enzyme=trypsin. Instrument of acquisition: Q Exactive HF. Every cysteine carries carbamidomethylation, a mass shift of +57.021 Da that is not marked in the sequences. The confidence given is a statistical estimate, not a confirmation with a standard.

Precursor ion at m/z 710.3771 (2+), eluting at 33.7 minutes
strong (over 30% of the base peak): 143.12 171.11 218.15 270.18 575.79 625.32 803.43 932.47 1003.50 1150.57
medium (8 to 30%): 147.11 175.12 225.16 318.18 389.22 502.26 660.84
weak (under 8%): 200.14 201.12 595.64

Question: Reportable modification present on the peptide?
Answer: Modifications to report: none.

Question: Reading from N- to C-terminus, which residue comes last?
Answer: Lysine, symbol K.

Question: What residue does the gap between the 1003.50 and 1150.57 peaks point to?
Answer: The gap equals 147.07 and corresponds to phenylalanine (F), which has a residue mass of 147.07.

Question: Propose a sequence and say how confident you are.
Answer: VAVFAEGAKAEEAK [99%]

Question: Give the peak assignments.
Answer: 1003.50 -> y10, 171.11 -> b2, 1150.57 -> y11, 575.79 -> y11++, 932.47 -> y9, 270.18 -> b3, 625.32 -> y12++, 143.12 -> a2, 803.43 -> y8, 218.15 -> y2, 147.11 -> y1, 318.18 -> int. AVF, 502.26 -> y10++, 389.22 -> int. AVFA, 660.84 -> y13++, 200.14 -> y2-H2O, 201.12 -> y2-NH3

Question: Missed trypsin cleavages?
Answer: Number missed: 1, directly after K9.

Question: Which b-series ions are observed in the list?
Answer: b2 and b3.